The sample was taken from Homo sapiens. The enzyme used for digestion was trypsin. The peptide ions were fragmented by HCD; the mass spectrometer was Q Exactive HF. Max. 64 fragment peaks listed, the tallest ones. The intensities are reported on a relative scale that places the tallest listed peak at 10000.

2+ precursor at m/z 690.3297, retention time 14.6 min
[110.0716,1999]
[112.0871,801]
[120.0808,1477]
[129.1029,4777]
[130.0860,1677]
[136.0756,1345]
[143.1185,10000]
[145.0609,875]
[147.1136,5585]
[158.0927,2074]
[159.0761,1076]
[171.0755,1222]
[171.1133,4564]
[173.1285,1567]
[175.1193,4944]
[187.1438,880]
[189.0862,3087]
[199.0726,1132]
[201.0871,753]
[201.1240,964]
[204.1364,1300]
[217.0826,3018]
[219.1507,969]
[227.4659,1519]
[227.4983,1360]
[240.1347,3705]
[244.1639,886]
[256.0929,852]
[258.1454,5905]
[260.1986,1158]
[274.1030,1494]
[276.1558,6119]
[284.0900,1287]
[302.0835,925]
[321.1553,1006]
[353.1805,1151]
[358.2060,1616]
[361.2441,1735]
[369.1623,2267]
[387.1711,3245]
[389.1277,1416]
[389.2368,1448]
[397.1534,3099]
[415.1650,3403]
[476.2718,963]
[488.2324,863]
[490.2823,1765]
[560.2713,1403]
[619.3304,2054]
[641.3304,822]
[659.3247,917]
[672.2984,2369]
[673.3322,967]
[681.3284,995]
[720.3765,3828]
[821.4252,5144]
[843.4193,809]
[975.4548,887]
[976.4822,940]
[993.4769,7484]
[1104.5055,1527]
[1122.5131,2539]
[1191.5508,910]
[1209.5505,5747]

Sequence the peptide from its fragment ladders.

A neutral mass of 1378.645 Da follows from the precursor at m/z 690.3297 with charge 2+.

In the y series, reading runs from the C-terminus and begins at water plus a proton (19.018):
y1 147.1136: +128.0958 = K
y2 260.1986: +113.0850 = L/I
y3 361.2441: +101.0455 = T
y4 490.2823: +129.0382 = E
y5 619.3304: +129.0481 = E
y6 720.3765: +101.0461 = T
y7 821.4252: +101.0487 = T
y8 993.4769: +172.0517 = D(+57.02)
y9 1122.5131: +129.0362 = E
y10 1209.5505: +87.0374 = S
What is left from the last y ion to MH+: 170.10 = a gap that fits A + V, or G + L/I (order open)

b series | from N-terminus | start H+ (1.007):
b2 171.1133: +170.1060 = a gap that fits A + V, or G + L/I (order open)
b3 258.1454: +87.0321 = S

These singly charged ions give only part of the sequence: [170.1060]SED(cam)TTEETLK. Each L may be isoleucine.

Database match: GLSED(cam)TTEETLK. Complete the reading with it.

GL weighs 170.106, for the gap of 170.1060.
Whole peptide: calculated 1378.646 Da, measured 1378.645.

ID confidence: 90%
Peak labels:
y1-H2O 129.1029
y1-NH3 130.0860
a2 143.1185
y1 147.1136
b2 171.1133
LS-CO internal 173.1285
SE-CO internal 189.0862
SE-H2O internal 199.0726
LS internal 201.1240
SE internal 217.0826
b3-H2O 240.1347
D(cam)T-H2O internal 256.0929
b3 258.1454
y2 260.1986
D(cam)T internal 274.1030
y3 361.2441
SED(cam) internal 389.1277
y8-H2O 2+ 488.2324
y4 490.2823
y5 619.3304
parent-H2O 2+ 681.3284
y6 720.3765
y7 821.4252
y8-H2O 975.4548
y8 993.4769
y9-H2O 1104.5055
y9 1122.5131
y10-H2O 1191.5508
y10 1209.5505